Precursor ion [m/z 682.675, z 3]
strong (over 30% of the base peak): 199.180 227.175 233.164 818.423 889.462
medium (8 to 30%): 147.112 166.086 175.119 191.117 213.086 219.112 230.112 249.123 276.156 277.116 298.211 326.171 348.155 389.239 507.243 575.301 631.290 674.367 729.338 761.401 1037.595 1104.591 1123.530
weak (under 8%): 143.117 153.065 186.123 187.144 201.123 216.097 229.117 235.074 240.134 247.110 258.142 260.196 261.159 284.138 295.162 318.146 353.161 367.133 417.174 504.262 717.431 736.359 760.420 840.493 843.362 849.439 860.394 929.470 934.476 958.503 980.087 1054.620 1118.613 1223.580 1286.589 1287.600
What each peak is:
147.112,y1
191.117,internal AF-CO
199.180,a2
201.123,internal DI-CO
216.097,internal AGS
219.112,internal AF
227.175,b2
229.117,internal DI
235.074,internal SM[Oxidation]
249.123,internal FE-CO
258.142,y2-H2O
276.156,y2
277.116,internal FE
298.211,b3
348.155,internal AFE
389.239,y3
504.262,y4
575.301,y5
674.367,y6
760.420,b7
761.401,y7
818.423,y8
889.462,y9
1123.530,y11
1286.589,y12
1287.600,y12 isotope
ID: LIAFESVYSM[Oxidation]AGSVADIEK (0.99)
Mods: oxidation on M10
Chemical formula: C91H144N20O31S
Monoisotopic mass: 2045.0027 Da
Intensity explained: 58%
Cleavages seen: 13 of 18
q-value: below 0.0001
Protein match: 5-aminolevulinate synthase, mitochondrial (HEM1, P09950)
Taxon: Saccharomyces cerevisiae
Measured neutral mass: 2045.003 Da
Stretches of unproven order: F4-V7, S9-M10

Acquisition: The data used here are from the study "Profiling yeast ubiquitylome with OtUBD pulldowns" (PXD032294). Sample source (organism): Saccharomyces cerevisiae. Sample conditions: material: whole cell lysate, affinity pulldown eluate; medium: YPD; time: mid-exponential phase. Protein cleavage by trypsin. Spectra from Q Exactive.